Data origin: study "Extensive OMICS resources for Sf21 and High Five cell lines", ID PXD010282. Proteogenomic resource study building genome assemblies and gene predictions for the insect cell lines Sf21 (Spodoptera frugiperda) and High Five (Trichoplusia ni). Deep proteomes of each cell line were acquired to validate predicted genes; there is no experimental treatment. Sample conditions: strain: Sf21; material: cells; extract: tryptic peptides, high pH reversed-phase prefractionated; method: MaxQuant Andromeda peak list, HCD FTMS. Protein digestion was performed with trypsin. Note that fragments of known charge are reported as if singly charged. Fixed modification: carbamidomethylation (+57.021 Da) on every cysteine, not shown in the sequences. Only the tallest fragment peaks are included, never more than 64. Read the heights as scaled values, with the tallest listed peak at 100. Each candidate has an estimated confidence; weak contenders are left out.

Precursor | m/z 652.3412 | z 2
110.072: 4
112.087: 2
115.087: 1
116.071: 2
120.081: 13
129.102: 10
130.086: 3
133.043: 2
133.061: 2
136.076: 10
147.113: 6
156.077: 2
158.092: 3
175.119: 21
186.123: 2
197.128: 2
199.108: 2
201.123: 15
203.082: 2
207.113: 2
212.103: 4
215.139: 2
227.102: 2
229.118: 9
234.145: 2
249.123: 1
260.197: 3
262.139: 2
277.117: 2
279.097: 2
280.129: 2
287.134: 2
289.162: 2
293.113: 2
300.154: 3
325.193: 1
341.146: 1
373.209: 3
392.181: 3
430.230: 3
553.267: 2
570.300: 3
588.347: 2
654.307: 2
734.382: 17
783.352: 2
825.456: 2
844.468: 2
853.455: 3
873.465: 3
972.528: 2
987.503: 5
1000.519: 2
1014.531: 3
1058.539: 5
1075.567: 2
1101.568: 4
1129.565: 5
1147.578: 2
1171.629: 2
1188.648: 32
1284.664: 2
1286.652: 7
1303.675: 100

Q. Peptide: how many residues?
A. It contains 11 residues.

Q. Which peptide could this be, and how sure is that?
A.
1. DLANRPSVFER	0.99

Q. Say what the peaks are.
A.
immonium R-NH3: 112.087
immonium F: 120.081
y1-NH3: 158.092
y1: 175.119
a2: 201.123
b2: 229.118
y2-NH3: 287.134
b3: 300.154
b5-NH3: 553.267
b5: 570.300
y6: 734.382
a8: 825.456
b8: 853.455
y7-NH3: 873.465
a9: 972.528
y8-NH3: 987.503
b9: 1000.519
y9-NH3: 1058.539
y9: 1075.567
a10: 1101.568
b10: 1129.565
y10-NH3: 1171.629
y10: 1188.648
p: 1303.675

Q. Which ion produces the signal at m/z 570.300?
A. m/z 570.300 is due to b5, that is, the first 5 residues (DLANR), charge 1+.